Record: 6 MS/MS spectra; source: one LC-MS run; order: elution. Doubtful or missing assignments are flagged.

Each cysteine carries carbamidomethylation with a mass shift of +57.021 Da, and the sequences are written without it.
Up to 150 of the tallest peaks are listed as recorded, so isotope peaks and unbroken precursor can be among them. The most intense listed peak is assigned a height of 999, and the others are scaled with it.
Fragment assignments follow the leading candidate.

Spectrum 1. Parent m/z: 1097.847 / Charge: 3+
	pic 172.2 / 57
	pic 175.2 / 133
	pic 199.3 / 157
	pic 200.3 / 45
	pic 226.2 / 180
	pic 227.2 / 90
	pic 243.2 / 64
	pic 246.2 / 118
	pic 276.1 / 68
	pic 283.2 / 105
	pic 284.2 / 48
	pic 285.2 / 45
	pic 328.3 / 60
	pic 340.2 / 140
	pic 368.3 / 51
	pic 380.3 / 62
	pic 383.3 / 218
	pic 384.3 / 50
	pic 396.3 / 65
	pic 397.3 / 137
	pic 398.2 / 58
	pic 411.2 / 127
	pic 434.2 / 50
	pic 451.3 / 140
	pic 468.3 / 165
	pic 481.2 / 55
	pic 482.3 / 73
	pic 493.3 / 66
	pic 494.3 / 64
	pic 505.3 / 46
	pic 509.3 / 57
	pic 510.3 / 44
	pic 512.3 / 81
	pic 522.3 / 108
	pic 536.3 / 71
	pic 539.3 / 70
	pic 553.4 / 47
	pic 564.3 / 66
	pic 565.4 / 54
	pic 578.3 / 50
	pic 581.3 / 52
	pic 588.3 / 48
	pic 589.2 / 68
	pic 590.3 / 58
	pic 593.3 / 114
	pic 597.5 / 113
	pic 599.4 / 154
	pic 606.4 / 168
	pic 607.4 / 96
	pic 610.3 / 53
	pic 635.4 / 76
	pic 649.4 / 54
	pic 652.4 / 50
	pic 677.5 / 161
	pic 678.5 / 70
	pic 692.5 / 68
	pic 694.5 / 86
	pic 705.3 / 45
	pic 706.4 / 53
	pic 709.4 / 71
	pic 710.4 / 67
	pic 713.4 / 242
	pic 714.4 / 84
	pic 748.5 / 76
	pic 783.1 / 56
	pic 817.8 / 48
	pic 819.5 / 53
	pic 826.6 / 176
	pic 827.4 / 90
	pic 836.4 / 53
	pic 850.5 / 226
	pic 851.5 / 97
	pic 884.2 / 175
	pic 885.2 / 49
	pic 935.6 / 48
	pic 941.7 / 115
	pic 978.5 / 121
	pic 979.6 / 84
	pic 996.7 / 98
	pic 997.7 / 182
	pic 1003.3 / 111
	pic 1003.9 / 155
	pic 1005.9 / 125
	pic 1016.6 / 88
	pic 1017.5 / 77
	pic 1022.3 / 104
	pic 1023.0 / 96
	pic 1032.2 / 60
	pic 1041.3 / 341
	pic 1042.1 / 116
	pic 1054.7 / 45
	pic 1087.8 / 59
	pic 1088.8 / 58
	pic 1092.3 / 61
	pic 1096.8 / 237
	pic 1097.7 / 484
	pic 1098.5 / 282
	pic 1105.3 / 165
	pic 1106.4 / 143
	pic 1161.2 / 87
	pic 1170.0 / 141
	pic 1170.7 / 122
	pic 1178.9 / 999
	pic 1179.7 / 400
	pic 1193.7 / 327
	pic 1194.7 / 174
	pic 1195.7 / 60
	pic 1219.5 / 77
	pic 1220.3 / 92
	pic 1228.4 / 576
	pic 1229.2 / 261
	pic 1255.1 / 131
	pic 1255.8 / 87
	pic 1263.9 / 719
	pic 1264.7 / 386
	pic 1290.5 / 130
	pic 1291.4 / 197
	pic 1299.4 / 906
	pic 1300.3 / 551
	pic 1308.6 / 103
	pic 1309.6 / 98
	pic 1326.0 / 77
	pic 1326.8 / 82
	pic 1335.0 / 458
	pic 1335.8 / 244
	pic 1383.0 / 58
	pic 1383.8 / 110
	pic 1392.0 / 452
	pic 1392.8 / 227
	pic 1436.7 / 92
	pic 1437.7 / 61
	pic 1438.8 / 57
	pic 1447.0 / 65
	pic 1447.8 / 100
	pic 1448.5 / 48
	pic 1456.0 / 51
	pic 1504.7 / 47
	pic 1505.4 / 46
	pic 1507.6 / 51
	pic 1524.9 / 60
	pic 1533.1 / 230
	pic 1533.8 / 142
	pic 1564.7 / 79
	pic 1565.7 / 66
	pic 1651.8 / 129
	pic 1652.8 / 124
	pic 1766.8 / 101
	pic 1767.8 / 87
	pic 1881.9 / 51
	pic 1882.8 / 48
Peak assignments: y1 at 175.2 | a2 at 199.3 | y2 at 246.2 | y3 at 383.3 | y3 isotope at 384.3 | b5 at 509.3 | y4 at 512.3 | y5-H2O at 581.3 | y10 2+ at 597.5 | y5 at 599.4 | b6-NH3 at 606.4 | b7-NH3 at 677.5 | b7-NH3 isotope at 678.5 | b7 at 694.5 | y6 at 713.4 | y6 isotope at 714.4 | b8-NH3 at 748.5 | y14 2+ at 783.1 | y15 2+ at 826.6 | y7 at 850.5 | y7 isotope at 851.5 | y16 2+ or b18-H2O 2+ at 884.2 | b10 at 935.6 | y17 2+ at 941.7 | y8 at 978.5 | y8 isotope at 979.6 | y28 3+ at 1003.9 | y18 2+ at 1005.9 | b21-H2O 2+ or y19 2+ at 1041.3 | y20 2+ at 1105.3 | y21 2+ at 1178.9 | y10 at 1193.7 | y10 isotope at 1194.7 | y22 2+ at 1228.4 | y23 2+ or b13-H2O at 1263.9 | y24 2+ at 1299.4 | y11 at 1308.6 | y11 isotope at 1309.6 | y25 2+ at 1335.0 | y26 2+ at 1392.0 | y12 at 1436.7 | y12 isotope at 1437.7 | y28 2+ at 1504.7 | y13 at 1507.6 | y29 2+ at 1533.1 | y14 at 1564.7 | y14 isotope at 1565.7 | y15 at 1651.8 | y15 isotope at 1652.8 | y16 at 1766.8 | y16 isotope at 1767.8 | y17 at 1881.9 | y17 isotope at 1882.8
Leading candidate: LLGPQNAAAVFQAQ(+0.98)DDSGAQDSQQHNSEHAR (prob. 0.45) or LLGPQNAAAVFQAQDDSGAQ(+0.98)DSQQHNSEHAR (prob. 0.15) or LLGPQNAAAVFQAQDDSGAQDSQ(+0.98)QHNSEHAR (prob. 0.10) or LLGPQNAAAVFQAQDDSGAQDSQQHN(+0.98)SEHAR (prob. 0.05) or another sequence or form (prob. 0.25)

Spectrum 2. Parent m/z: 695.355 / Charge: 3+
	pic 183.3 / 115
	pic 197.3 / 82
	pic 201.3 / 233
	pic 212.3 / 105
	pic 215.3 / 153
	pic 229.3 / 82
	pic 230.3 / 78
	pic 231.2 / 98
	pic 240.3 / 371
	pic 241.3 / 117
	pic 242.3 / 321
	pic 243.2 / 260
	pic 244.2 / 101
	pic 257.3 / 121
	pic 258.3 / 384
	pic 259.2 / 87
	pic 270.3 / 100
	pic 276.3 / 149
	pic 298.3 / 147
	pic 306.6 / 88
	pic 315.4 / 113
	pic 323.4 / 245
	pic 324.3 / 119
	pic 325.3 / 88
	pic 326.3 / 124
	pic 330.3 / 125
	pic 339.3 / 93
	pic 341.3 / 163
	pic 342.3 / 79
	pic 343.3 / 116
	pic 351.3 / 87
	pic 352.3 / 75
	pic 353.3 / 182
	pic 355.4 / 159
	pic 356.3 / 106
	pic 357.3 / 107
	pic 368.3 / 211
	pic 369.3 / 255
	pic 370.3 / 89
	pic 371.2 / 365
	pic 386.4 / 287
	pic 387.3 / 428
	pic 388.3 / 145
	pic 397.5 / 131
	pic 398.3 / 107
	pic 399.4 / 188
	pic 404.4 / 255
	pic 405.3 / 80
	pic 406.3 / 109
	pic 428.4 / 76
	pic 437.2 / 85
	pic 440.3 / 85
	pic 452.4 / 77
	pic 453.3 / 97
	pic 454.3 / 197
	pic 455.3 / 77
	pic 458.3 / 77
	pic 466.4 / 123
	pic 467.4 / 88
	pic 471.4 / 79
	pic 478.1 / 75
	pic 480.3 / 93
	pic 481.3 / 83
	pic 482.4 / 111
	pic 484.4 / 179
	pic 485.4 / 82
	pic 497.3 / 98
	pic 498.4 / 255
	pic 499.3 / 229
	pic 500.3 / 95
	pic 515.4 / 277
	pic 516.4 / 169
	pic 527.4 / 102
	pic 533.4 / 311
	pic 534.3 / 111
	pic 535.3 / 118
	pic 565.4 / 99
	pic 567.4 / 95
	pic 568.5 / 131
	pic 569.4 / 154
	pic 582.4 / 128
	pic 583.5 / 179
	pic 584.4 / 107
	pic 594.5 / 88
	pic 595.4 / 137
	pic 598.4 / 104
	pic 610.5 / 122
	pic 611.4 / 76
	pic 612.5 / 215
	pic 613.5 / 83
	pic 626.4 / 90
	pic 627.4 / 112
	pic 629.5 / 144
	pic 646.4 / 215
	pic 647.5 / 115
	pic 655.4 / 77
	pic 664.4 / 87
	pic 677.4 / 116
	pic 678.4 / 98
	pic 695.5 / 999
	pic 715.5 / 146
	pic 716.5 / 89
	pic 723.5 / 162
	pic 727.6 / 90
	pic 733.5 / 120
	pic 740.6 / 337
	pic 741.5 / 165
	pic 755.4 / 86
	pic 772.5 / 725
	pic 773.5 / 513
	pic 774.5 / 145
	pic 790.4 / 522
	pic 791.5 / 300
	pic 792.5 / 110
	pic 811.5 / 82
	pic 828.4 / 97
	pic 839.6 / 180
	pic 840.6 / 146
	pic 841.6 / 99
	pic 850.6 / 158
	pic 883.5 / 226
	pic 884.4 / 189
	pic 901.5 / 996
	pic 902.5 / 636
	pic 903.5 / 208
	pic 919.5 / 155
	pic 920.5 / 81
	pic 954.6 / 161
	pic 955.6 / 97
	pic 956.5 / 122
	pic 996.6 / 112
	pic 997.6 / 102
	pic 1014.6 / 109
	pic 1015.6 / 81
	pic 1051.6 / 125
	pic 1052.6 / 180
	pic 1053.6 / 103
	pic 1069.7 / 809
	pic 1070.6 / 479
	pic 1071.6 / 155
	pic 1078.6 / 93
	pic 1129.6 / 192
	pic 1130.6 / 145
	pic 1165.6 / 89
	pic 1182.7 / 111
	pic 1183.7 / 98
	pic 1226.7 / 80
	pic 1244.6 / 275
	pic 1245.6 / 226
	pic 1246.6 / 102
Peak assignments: no ion series assigned
Leading candidate: unassigned

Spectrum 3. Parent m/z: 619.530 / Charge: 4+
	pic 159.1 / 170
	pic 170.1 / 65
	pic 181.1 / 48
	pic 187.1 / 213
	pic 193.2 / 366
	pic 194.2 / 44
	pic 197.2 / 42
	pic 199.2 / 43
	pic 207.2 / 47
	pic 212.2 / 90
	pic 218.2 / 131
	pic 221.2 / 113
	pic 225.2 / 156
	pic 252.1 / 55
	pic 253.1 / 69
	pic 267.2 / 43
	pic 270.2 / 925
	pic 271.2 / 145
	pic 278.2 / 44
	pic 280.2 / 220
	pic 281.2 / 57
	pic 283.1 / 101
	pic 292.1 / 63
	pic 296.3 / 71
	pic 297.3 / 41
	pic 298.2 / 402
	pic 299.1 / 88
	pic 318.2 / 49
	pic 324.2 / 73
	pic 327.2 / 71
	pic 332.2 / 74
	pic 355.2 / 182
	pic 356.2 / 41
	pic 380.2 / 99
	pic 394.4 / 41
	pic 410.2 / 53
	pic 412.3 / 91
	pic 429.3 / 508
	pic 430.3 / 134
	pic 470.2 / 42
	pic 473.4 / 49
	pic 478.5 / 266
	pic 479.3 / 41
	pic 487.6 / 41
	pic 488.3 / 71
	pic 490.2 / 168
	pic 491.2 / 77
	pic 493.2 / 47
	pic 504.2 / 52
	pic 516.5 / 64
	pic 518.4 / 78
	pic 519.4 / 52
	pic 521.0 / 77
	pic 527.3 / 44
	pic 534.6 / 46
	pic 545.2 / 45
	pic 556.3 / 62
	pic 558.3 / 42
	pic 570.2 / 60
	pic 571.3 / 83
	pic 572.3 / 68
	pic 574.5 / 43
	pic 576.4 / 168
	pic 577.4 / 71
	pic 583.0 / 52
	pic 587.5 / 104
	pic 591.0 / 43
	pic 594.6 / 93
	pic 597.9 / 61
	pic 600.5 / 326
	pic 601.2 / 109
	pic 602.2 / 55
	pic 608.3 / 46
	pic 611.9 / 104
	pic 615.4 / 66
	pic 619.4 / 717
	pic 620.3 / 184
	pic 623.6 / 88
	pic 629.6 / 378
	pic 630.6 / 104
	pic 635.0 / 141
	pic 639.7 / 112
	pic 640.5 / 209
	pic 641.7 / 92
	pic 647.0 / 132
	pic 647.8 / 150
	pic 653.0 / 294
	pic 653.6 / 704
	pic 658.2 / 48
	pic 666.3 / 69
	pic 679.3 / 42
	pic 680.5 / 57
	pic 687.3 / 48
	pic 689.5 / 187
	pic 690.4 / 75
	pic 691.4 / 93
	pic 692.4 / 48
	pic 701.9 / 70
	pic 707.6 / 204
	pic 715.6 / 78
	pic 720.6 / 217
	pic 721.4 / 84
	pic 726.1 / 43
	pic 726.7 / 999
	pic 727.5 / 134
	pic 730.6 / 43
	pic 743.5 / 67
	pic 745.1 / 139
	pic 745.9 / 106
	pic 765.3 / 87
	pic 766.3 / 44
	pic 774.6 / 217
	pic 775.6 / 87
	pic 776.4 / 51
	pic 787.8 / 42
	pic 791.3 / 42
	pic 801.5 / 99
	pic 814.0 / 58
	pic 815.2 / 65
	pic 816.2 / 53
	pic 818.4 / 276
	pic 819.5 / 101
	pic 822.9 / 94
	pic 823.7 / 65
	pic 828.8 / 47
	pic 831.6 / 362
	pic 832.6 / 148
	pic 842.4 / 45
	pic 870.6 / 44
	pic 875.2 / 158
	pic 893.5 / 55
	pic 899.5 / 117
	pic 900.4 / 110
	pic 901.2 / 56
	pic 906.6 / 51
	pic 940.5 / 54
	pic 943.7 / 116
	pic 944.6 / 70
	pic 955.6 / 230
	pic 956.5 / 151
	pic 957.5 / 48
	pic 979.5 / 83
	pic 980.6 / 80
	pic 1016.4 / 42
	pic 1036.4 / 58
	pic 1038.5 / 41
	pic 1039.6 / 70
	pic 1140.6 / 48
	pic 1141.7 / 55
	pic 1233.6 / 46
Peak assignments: no ion series assigned
Leading candidate: no reliable match

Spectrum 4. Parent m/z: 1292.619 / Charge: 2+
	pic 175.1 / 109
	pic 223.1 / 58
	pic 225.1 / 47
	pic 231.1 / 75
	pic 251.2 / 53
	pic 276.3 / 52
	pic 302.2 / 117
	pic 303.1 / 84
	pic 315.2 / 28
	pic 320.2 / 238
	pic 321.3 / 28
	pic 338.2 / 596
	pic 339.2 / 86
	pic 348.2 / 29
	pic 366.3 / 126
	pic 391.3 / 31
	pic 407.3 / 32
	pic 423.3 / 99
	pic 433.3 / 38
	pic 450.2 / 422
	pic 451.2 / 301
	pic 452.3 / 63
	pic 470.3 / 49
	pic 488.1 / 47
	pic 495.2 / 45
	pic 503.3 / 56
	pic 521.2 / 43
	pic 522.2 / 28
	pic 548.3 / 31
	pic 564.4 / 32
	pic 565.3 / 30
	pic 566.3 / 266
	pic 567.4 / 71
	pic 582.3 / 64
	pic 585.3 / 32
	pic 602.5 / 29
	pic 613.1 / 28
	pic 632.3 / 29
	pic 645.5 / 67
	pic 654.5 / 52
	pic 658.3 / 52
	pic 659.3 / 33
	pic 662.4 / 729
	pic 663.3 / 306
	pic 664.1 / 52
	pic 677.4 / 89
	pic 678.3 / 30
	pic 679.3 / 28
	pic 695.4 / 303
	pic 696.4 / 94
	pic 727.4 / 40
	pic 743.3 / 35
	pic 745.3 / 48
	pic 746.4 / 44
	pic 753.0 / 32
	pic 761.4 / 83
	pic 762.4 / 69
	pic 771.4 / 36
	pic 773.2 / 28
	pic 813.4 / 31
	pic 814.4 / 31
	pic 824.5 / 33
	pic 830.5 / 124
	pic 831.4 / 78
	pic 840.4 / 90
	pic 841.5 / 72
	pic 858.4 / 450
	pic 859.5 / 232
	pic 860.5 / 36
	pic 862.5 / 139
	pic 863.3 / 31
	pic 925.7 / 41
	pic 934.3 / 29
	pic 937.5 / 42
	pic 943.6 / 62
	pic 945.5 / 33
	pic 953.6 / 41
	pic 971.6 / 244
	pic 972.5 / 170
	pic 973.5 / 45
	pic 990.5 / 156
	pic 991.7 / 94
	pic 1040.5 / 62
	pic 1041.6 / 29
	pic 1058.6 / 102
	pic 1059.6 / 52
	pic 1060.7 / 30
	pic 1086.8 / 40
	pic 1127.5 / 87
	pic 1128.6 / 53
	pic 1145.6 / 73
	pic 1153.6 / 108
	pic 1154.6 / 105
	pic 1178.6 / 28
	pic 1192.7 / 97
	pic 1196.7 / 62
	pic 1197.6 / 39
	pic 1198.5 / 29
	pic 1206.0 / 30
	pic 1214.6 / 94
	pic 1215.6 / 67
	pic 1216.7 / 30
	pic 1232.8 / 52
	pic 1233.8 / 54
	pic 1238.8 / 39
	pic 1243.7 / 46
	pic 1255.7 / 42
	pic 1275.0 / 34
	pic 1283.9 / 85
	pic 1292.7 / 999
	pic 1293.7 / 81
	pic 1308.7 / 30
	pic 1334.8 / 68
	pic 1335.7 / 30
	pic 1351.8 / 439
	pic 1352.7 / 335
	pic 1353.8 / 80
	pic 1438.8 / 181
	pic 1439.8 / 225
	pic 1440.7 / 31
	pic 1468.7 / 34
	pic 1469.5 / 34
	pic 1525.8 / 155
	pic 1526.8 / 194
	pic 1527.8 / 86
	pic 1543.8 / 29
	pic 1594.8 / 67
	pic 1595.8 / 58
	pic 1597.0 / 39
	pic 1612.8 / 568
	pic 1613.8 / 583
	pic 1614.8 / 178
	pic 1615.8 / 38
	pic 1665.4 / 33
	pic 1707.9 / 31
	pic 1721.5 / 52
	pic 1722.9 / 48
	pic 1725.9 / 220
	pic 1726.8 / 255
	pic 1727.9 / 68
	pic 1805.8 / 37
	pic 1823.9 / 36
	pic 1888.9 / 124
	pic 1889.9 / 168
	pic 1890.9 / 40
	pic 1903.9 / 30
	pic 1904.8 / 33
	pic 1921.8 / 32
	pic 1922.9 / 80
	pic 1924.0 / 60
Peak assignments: y1 at 175.1 | b3-H2O at 320.2 | b3 at 338.2 | a4 at 423.3 | y3 at 450.2 | y4 at 565.3 | b5 at 566.3 | b5 isotope at 567.4 | y5 at 662.4 | y5 isotope at 663.3 | b6-H2O at 677.4 | b6-H2O isotope at 678.3 | b6 at 695.4 | b6 isotope at 696.4 | y6-H2O at 743.3 | y6 at 761.4 | a7 at 830.5 | b7-H2O at 840.4 | b7 at 858.4 | b7 isotope at 859.5 | y7 at 862.5 | y7 isotope at 863.3 | a8 at 943.6 | b8-H2O at 953.6 | b8 at 971.6 | y8 at 990.5 | y8 isotope at 991.7 | b9-H2O at 1040.5 | b9-H2O isotope at 1041.6 | b9 at 1058.6 | b9 isotope at 1059.6 | b10-H2O at 1127.5 | b10 at 1145.6 | y9 at 1153.6 | b11-H2O at 1214.6 | b11-H2O isotope at 1215.6 | y11 at 1351.8 | y11 isotope at 1352.7 | y12 at 1438.8 | y13 at 1525.8 | y14-H2O at 1594.8 | y14 at 1612.8 | y14 isotope at 1613.8 | y15-H2O at 1707.9 | y15 at 1725.9 | y15 isotope at 1726.8 | b16-NH3 at 1805.8 | y16 at 1888.9 | y16 isotope at 1889.9 | b17-H2O at 1903.9 | b17-H2O isotope at 1904.8
Leading candidate: LSHIDEYISSSPTYQTVPDFQR selected as M+1 (prob. 0.35) or LSHIDEYISSSPTYQ(+0.98)TVPDFQR (prob. 0.20) or another sequence or form (prob. 0.45)
Deamidation and a 13C precursor both add about 1 Da.

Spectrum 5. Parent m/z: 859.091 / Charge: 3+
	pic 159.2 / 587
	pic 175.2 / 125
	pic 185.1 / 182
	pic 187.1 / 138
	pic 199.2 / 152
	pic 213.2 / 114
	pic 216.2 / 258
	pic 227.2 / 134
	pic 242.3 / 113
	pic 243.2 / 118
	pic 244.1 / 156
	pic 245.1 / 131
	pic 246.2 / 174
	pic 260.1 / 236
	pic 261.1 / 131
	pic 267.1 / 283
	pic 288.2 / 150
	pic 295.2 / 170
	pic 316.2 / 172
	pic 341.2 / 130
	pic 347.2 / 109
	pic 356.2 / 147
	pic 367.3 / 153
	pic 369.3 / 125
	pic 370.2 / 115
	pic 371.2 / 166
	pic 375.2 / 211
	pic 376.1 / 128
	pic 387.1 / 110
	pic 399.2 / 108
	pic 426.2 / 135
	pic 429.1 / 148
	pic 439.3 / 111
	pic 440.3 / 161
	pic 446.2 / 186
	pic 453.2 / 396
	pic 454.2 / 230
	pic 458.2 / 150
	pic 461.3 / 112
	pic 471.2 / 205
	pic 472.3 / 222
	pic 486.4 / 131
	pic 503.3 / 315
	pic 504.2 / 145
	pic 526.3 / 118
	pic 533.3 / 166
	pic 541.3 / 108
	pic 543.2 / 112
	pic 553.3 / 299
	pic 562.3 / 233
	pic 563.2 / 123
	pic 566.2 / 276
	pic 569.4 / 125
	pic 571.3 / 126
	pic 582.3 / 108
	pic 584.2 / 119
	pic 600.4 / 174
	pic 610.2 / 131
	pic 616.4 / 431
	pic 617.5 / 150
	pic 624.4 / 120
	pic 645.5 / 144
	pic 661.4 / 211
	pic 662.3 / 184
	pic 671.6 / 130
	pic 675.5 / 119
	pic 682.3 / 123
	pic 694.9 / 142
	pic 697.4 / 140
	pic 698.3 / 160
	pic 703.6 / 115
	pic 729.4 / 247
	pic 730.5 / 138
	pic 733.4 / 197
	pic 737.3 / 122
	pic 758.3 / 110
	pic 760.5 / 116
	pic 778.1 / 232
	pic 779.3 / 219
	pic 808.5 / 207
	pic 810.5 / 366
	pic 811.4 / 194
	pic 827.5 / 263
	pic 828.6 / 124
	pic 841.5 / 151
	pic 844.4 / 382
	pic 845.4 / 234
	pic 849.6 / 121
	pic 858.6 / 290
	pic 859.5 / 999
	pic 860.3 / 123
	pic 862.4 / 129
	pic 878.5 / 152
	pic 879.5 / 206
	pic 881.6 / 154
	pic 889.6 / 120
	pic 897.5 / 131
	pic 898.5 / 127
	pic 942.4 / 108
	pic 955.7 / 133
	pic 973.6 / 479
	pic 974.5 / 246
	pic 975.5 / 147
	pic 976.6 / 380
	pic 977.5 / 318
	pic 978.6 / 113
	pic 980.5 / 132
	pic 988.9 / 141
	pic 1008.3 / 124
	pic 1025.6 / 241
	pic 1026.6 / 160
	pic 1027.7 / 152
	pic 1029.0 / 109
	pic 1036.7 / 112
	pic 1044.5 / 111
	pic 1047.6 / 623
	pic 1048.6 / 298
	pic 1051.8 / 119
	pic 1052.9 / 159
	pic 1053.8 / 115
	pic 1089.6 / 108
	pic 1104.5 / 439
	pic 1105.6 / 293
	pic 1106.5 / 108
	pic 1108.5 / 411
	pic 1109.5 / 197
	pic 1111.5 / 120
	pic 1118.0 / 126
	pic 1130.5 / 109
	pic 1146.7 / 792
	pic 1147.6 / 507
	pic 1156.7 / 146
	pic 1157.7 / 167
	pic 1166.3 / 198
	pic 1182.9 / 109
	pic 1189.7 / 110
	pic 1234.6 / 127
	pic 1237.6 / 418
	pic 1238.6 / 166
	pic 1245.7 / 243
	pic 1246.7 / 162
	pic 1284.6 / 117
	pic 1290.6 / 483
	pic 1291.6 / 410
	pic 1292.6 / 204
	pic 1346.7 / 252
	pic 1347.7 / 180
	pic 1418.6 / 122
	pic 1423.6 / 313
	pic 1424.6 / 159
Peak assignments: y1 at 175.2 | y2 at 246.2 | y3 at 375.2 | y4 at 503.3 | b5 at 600.4 | y5 at 616.4 | y5 isotope at 617.5 | b6-H2O at 697.4 | y6 at 729.4 | y6 isotope at 730.5 | b7-H2O at 810.5 | b7-H2O isotope at 811.4 | y7 at 844.4 | y7 isotope at 845.4 | y8 at 973.6 | y8 isotope at 974.5 | b17 2+ at 980.5 | y9 at 1104.5 | y9 isotope at 1105.6 | b10 at 1157.7 | y11 at 1290.6 | y11 isotope at 1291.6 | y12 at 1418.6
Leading candidate: KKLETDISQ(-17.03)MQGEMEDILQEAR (prob. 0.15) or KKLETDISQMQ(-17.03)GEMEDILQEAR (prob. 0.10) or another sequence or form (prob. 0.75)
Localization is not certain.

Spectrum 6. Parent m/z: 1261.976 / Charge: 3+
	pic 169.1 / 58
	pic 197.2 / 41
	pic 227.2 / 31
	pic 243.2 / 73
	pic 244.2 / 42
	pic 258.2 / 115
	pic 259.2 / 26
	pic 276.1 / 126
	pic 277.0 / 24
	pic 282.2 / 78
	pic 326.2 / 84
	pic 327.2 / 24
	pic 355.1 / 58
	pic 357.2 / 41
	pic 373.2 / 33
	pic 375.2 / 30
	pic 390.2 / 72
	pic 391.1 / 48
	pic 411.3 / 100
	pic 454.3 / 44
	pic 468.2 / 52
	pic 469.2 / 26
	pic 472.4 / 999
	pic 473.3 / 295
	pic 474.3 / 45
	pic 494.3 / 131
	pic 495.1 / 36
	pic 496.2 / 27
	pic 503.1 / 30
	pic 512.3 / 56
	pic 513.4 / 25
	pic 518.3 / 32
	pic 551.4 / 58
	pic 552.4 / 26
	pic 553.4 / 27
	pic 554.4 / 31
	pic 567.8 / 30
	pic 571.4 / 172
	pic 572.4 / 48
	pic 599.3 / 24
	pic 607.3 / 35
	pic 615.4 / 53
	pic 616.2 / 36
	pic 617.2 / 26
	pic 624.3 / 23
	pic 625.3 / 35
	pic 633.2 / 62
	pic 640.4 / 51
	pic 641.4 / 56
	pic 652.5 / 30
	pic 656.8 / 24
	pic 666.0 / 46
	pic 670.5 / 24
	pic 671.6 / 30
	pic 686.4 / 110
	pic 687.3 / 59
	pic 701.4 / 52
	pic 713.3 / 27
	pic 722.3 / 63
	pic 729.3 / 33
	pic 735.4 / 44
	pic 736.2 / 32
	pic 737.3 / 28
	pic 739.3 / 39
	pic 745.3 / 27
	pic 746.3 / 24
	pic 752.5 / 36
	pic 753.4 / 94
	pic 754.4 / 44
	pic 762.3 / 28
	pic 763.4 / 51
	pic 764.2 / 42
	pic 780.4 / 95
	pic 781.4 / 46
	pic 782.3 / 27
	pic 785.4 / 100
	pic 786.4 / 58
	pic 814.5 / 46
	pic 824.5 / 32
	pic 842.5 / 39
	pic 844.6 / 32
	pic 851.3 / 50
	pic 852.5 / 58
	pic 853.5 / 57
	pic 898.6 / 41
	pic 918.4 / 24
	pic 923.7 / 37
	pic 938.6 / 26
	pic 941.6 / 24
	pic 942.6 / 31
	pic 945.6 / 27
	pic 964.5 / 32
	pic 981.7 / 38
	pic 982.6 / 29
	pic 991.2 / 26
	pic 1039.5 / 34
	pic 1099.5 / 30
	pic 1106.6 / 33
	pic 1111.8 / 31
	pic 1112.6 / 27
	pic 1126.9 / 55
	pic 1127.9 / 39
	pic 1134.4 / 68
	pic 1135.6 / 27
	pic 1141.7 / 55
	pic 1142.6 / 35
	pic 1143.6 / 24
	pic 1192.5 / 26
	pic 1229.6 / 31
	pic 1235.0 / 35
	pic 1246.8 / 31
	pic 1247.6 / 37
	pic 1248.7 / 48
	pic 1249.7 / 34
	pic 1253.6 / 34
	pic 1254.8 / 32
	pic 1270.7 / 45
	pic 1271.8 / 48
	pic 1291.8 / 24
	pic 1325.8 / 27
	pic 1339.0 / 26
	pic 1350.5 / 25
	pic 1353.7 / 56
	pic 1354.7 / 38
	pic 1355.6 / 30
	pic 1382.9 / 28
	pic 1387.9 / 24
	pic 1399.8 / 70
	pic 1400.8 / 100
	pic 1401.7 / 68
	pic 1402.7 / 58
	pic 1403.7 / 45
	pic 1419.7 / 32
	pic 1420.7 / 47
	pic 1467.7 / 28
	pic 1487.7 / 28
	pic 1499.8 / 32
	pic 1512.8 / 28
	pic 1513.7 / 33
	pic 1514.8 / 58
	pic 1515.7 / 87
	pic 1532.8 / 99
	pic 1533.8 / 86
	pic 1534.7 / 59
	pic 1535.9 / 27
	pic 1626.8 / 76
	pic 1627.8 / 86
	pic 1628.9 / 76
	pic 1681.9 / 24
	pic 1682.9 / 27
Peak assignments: b2 at 243.2 | y2-H2O at 258.2 | y2 at 276.1 | y3 at 375.2 | b3 at 390.2 | y4 at 472.4 | y4 isotope at 473.3 | b4 at 518.3 | y5 at 571.4 | y5 isotope at 572.4 | b5 at 633.2 | y6 at 686.4 | y6 isotope at 687.3 | b6 at 780.4 | b6 isotope at 781.4 | y7 at 785.4 | y7 isotope at 786.4 | y10 at 1141.7 | y10 isotope at 1142.6 | b10 at 1247.6 | y11 at 1270.7 | y12 at 1399.8 | b12 at 1419.7 | y13 at 1512.8 | y13 isotope at 1513.7 | b13-NH3 at 1515.7 | b13 at 1532.8 | b13 isotope at 1533.8 | y14 at 1626.8 | y14 isotope at 1627.8
Leading candidate: NQFQDFPEQLTALPALETINLEENEIVDVPVEK selected as M+1 (prob. 0.50) or NQFQDFPEQLTALPALETINLEEN(+0.98)EIVDVPVEK (prob. 0.25) or NQFQDFPEQLTALPALETIN(+0.98)LEENEIVDVPVEK (prob. 0.05) or another sequence or form (prob. 0.20)
Source protein: Leucine-rich repeat-containing protein 20 (LRRC20, Q8TCA0) | Residues: 107-139

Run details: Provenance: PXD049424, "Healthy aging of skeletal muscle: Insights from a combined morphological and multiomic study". Source organism: Homo sapiens. Proteins were proteolysed with trypsin. MS instrument: Orbitrap Fusion Lumos | fragmentation: HCD. The fragment scans are low resolution (about ±0.5 m/z).